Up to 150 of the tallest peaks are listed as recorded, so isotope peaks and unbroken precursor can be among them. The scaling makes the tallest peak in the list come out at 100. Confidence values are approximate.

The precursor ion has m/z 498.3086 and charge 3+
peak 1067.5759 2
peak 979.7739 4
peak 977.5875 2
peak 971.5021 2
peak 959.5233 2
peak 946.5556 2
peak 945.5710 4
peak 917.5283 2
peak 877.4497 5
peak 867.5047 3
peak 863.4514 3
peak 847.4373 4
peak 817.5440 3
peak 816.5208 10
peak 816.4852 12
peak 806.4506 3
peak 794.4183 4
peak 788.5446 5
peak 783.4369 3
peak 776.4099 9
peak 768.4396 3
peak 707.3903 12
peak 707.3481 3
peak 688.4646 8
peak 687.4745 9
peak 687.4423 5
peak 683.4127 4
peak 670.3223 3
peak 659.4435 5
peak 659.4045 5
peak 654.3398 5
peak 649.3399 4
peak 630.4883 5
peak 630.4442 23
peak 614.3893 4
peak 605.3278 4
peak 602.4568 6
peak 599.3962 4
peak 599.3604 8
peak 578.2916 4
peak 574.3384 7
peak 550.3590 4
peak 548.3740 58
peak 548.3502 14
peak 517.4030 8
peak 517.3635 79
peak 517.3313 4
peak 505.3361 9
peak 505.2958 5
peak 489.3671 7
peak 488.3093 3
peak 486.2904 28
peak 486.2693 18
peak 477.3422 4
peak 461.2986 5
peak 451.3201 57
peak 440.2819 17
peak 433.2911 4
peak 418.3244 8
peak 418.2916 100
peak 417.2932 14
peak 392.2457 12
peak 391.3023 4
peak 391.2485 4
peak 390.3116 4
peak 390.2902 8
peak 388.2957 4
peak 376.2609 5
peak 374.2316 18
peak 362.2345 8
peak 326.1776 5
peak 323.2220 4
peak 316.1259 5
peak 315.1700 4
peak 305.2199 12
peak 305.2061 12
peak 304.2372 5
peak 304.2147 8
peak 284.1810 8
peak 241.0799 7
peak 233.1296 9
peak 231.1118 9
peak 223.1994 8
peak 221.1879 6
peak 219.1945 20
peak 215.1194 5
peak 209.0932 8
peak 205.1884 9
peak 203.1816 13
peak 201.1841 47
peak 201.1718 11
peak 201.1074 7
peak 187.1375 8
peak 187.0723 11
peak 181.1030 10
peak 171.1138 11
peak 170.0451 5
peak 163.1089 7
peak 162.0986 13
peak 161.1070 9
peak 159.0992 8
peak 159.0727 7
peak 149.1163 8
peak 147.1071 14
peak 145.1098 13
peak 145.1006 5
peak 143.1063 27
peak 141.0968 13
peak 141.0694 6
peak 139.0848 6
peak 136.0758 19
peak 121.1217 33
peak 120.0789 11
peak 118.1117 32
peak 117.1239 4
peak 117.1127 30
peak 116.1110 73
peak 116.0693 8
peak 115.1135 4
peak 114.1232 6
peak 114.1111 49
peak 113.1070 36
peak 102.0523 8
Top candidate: [iTRAQ8plex]-LVIGEEPK[iTRAQ8plex] [99%]
Modified residues: an iTRAQ 8-plex tag on the N-terminus and an iTRAQ 8-plex tag on K8
Chemical formula: C54[13C]14H117N15[15N]2O19
Error: -5.5 ppm
Explained intensity: 44%
Cleavages seen: 7 of 7
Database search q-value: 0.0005
Source protein: DUF4097 domain-containing protein (TEU_09590, A0A097QVR6)
Position in protein: 49-56
Species: Thermococcus eurythermalis
Peak annotations: 451.3201 [y1 +K[iTRAQ8plex]]; 548.3740 [y2 +P]; 806.4506 [y4 +EE]; 863.4514 [y5 +G]; 418.2916 [b1 +[iTRAQ8plex]-L]; 517.3635 [b2 +V]; 630.4442 [b3 +I]; 687.4745 [b4 +G]; 816.5208 [b5 +E]; 945.5710 [b6 +E]; 659.4045 [y3-H2O]; 959.5233 [y6-NH3]; 390.3116 [a1]; 489.3671 [a2]; 602.4568 [a3]; 102.0523 [immonium E]; 113.1070 [reporter]; 114.1111 [reporter]; 115.1135 [reporter]; 116.1110 [reporter]; 117.1127 [reporter]; 118.1117 [reporter]; 121.1217 [reporter]

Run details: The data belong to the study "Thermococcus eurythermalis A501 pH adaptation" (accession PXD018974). Sample species: Thermococcus eurythermalis. Proteolytic enzyme: trypsin. Instrument | TripleTOF 5600.